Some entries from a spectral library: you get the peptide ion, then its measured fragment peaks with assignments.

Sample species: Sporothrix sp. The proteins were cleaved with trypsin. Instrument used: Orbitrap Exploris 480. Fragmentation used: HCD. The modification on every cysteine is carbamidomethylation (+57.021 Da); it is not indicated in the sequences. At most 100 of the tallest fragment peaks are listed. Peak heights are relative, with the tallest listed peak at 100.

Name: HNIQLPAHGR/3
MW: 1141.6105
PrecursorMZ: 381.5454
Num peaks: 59
120.082 6
129.066 6
129.103 15
131.081 4
136.076 18
141.103 9
147.113 4
154.912 3
169.102 8
175.119 20 y1
176.297 3
185.103 19 y3++
190.071 2
195.088 5 int HG
197.129 3
200.140 13 int NI-CO
207.088 5
209.104 4 int AH
212.114 3
214.014 3
220.622 4 y4++
225.097 5
226.512 4
228.134 8 int NI
232.141 11 y2
233.132 3
242.151 5 int IQ
247.130 12 b4++
252.110 33 b2
269.149 30 y5++
272.176 3
296.163 3
306.156 4 int PAH
309.167 4
325.189 4
347.182 14 b3-H2O
352.173 7 y3-NH3
356.193 5 int NIQ
361.046 16
365.193 37 b3
369.200 26 y3
395.697 5
423.207 4 y4-NH3
439.215 4
440.237 37 y4
465.259 6 a4
476.233 4
493.253 49 b4
519.277 3
520.265 10 y5-NH3
537.291 100 y5
561.313 3
578.343 3 a5
584.378 4
606.337 13 b5
650.375 10 y6
653.327 5
685.609 3
778.441 4
Confidence: firm

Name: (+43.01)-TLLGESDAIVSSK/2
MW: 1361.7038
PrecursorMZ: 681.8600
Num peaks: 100
120.081 12
128.107 4
129.102 12 y1-H2O
130.086 5 y1-NH3
136.076 5
145.061 3 b1
147.113 11 y1
169.097 7
169.133 2
171.112 3
173.128 100
175.119 10
183.150 4
187.108 2
187.144 14
195.076 6
197.130 3
199.181 8
201.123 29
212.105 2
212.140 2
213.087 20
213.123 9
213.161 2
215.139 9
226.119 3
226.484 3
226.514 3
227.103 3
227.176 4
229.119 3
229.154 2
230.115 3
231.098 4
233.166 4
234.145 4 y2
235.107 12
240.134 45 b2-H2O
243.136 5
244.131 3
258.144 12 b2
259.093 2
260.198 6
261.160 3
263.103 9
280.165 6
282.181 6
298.139 4
298.177 3
300.155 3
304.164 3
308.160 2
316.150 32
321.176 13 y3
326.170 9
331.234 2
343.236 2 a3
344.184 8
362.171 3
371.230 8 b3
376.187 3
387.188 2
413.167 4
417.248 7
420.246 8 y4
428.289 38
435.224 6
463.214 6
473.225 4
526.248 5
532.271 8
533.340 2
539.317 6
557.329 11
558.318 4
573.253 4
583.326 2
604.369 2 y6
639.339 3
647.301 11
672.354 14
719.393 3 y7
760.384 13
785.441 27
806.430 8 y8
871.420 4
889.427 18
898.525 11
935.476 5 y9
974.485 2 y10-H2O
992.491 29 y10
1000.454 7
1018.469 27
1020.508 3
1045.604 6
1046.590 6
1105.575 7 y11
1131.553 3
1134.584 5
1160.617 17
Confidence: good

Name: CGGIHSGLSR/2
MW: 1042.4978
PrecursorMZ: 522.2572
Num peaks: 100
120.081 15
127.087 12
129.066 4
129.102 31
130.051 5
130.086 6
133.043 6 a1
136.076 12
141.102 52
143.082 10
143.118 5
147.077 4
147.113 12
149.045 4
155.081 5
157.098 3
157.133 4
158.092 9 y1-NH3
159.077 4
167.094 14
169.097 46
171.076 9
173.128 4
175.119 38 y1
178.060 4
183.113 7
185.128 4
185.165 4
187.108 4
195.088 21
201.124 7
210.099 16
217.135 26
218.059 6 b2
218.136 4
219.081 5
226.119 6
238.093 27
238.120 4
240.134 19
244.133 9
244.166 8
245.129 19
252.109 7
262.152 5 y2
269.126 5
275.081 25 b3
278.088 4
283.177 4
295.115 16
299.062 4
300.062 6
301.060 7
311.173 4
314.171 4
328.678 14 y6++
330.179 4
360.170 8
366.196 27
379.710 8
385.221 4 y7++
401.715 4
413.729 6 y8++
432.258 9 y4
442.183 4
442.251 5
450.243 4
464.246 5
470.238 8
473.249 27
484.242 43
487.263 58
501.763 9
503.295 13
504.754 5
505.747 6
513.249 10 precursor-H2O++
513.746 11 precursor-NH3++
519.290 25 y5
525.221 5 b5
590.329 12
604.342 27
634.331 12
646.349 8
656.348 31 y6
661.364 7
731.384 91
751.409 27
758.415 13
759.433 5
764.414 4
790.424 5
802.423 13
808.431 100
826.454 5 y8
845.451 7
883.474 5 y9
884.451 4
899.473 12
932.484 6
Confidence: firm